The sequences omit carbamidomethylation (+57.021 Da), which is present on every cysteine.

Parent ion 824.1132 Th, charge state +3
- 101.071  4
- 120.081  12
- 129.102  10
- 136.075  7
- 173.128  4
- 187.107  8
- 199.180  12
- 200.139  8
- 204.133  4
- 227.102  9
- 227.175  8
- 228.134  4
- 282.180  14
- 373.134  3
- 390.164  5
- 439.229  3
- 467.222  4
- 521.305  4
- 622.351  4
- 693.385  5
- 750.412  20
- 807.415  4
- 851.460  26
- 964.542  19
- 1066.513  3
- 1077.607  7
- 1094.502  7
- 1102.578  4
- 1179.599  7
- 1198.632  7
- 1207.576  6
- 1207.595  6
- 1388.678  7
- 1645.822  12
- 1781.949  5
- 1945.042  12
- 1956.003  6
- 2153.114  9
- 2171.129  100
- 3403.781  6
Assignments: 204.133 (y2 +GK), 521.305 (y5 +GFL), 622.351 (y6 +T), 693.385 (y7 +A), 750.412 (y8 +G), 851.460 (y9 +T), 964.542 (y10 +L), 1781.949 (y17), 1945.042 (y18 +Y), 2171.129 (y20 +PE), 187.107 (b2 +VS), 129.102 (y1-H2O), 2153.114 (y20-H2O), 282.180 (b3-H2O), 199.180 (int(IL-CO)), 200.139 (int(NI-CO)), 227.102 (int(PE)), 227.175 (int(IL)), 228.134 (int(NI)), 390.164 (int(PEY)), 120.081 (immonium F), 136.075 (immonium Y)
Best match: VSIPEYYEGKNILLTGATGFLGK
Confidence: secure
Competing matches: none found
Mods: none
Molecular formula: C115H180N26O34
Mass error: +0.9 ppm
Matched intensity: 75%
Cleavages seen: 11 of 22
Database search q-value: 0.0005
Residues the ladder does not order: V1-S2, P4-E5, Y7-L13, G19-L21, G22-K23

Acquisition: Organisms in this study: Homo sapiens and Mus musculus. Sample conditions: method: HCD, Orbitrap MS/MS peak list (MaxQuant). Proteolytic enzyme: trypsin. Fragment m/z values are singly charged equivalents where a charge could be assigned, and as recorded otherwise.